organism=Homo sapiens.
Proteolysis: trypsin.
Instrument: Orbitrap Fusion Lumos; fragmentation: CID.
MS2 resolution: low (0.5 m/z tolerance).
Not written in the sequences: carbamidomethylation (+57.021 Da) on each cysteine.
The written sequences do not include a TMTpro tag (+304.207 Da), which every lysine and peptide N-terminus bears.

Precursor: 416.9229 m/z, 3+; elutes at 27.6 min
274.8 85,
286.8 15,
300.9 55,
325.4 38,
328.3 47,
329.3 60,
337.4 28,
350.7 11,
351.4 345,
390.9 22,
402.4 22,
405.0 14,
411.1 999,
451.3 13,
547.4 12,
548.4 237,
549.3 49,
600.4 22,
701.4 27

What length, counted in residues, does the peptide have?
7 amino acid residues.

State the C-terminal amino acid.
Lysine, symbol K.

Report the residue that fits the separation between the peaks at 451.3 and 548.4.
A difference of 97.1 is observed; it matches proline (P), residue mass 97.1.

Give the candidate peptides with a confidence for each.
GGQPGPK
Confidence in the match: 85%

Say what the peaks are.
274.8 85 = y2++,
286.8 15 = unassigned,
300.9 55 = unassigned,
325.4 38 = unassigned,
328.3 47 = unassigned,
329.3 60 = unassigned,
337.4 28 = unassigned,
350.7 11 = unassigned,
351.4 345 = b5++,
390.9 22 = b6-H2O++,
402.4 22 = unassigned,
405.0 14 = unassigned,
411.1 999 = parent-H2O+++,
451.3 13 = y1,
547.4 12 = unassigned,
548.4 237 = y2,
549.3 49 = y2 isotope,
600.4 22 = unassigned,
701.4 27 = b5

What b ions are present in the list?
b5.